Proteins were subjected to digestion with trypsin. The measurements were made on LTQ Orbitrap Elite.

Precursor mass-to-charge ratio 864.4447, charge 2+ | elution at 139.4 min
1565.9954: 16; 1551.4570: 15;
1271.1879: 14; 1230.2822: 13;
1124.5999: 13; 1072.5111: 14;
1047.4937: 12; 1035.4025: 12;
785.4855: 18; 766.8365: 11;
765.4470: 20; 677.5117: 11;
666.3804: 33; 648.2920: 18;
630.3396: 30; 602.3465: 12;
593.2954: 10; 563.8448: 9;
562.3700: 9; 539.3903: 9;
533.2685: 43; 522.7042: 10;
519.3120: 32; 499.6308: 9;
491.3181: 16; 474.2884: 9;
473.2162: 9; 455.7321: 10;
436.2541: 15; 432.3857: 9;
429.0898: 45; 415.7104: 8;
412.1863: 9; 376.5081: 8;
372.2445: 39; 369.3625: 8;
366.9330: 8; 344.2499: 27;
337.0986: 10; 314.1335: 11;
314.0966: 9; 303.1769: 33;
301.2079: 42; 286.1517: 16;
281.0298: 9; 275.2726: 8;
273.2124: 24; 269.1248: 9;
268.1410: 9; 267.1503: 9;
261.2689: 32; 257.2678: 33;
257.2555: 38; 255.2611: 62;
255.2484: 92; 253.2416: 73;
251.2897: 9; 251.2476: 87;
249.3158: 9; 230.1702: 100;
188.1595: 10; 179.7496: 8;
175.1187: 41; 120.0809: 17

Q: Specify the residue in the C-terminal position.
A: The residue is arginine (R).

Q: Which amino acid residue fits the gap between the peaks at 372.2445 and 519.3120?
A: Gap 147.0675: phenylalanine (F), residue mass 147.0684.

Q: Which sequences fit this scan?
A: (+229.16)-AAFFVSLDDTEQR (99%)

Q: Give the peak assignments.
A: 175.12 [y1], 303.18 [y2], 533.27 [y4], 648.29 [y5], 301.21 [b1], 372.24 [b2], 519.31 [b3], 666.38 [b4], 765.45 [b5], 286.15 [y2-NH3], 473.22 [y8-H2O++], 273.21 [a1], 344.25 [a2], 491.32 [a3], 120.08 [immonium F], 230.17 [tag ion]

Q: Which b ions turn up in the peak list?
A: b1, b2, b3, b4 and b5.

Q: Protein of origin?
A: carnitine O-palmitoyltransferase (A0A3Q2D2D2), residues 414 to 426.